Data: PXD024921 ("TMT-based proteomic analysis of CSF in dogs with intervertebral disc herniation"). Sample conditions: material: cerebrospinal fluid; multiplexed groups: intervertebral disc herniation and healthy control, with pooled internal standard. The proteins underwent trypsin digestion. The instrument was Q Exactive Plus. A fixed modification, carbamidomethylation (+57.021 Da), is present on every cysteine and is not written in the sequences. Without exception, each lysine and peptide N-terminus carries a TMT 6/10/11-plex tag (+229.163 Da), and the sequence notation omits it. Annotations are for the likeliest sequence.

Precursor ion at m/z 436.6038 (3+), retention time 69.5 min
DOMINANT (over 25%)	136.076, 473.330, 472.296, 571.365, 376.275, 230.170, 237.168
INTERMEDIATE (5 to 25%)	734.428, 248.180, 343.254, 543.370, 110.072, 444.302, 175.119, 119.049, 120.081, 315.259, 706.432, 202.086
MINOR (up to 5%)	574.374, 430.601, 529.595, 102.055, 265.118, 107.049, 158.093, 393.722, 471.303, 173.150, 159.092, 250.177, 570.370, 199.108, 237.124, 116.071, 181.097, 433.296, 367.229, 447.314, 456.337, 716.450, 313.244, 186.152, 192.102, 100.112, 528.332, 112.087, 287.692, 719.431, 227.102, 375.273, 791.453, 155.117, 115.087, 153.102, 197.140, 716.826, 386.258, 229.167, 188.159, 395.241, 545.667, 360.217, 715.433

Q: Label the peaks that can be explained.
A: 376.275 [y1 +K], 473.330 [y2 +P], 237.168 [y2(2+)], 574.374 [y3 +T], 287.692 [y3(2+)], 343.254 [b1 +L], 472.296 [b2 +E], 571.365 [b3 +V], 734.428 [b4 +Y], 719.431 [y4-18], 360.217 [y4-18(2+)], 315.259 [a1], 444.302 [a2], 543.370 [a3], 706.432 [a4], 430.601 [precursor-18(3+)], 181.097 [int TP-18], 199.108 [int TP], 237.124 [int YT-28], 265.118 [int YT], 102.055 [immonium E], 136.076 [immonium Y], 230.170 [whole tag]

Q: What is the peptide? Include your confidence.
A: LEVYTPK - good

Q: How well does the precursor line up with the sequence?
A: The error is -0.5 ppm relative to the theoretical m/z of 436.6040.

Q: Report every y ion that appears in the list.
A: y1, y2 and y3.

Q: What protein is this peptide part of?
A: Myelin protein zero like 1 (A0A8C0PVU7), residues 38 to 44 (shared; other genes: 1).